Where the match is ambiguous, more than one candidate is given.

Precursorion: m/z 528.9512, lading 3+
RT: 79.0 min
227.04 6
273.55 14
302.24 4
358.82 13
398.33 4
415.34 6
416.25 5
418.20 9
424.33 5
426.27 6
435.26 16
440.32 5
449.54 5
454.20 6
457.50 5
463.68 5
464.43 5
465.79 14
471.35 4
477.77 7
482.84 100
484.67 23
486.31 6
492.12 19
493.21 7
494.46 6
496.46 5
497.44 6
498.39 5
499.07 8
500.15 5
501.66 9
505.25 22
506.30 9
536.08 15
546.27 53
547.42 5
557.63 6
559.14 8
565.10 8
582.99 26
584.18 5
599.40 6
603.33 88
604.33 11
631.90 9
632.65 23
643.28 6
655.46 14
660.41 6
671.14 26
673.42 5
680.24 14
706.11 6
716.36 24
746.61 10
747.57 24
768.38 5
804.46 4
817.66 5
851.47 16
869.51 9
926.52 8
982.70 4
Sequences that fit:
* LINAAD[Carbamidomethyl]LTLGPAAC[Carbamidomethyl]K, probability 0.45
* [Carbamidomethyl]-LINAADLTLGPAAC[Carbamidomethyl]K, probability 0.20
The fragments leave the site open.
Assignments, taking the likeliest candidate: y5 546.27, y6 603.33, y6^2+ 302.24, y7 716.36, y7^2+ 358.82, y9^2+ 465.79, y13^2+ 680.24, b6 655.46, b7 768.38, b8 869.51, b8^2+ 435.26, b9 982.70, b9^2+ 492.12, b8-18 851.47, b8-18^2+ 426.27, b9-18^2+ 482.84, y5 iso1 547.42

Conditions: The sample was obtained from Gallus gallus. Conditions of this sample: strain: Lohmann Tradition laying hens; material: egg vitelline membrane; time: 28 days storage; treatment: storage at 4 °C. Digestion: trypsin. Analysis was carried out on LTQ Orbitrap Velos. Fragment masses are of low resolution, good to about 0.5 m/z.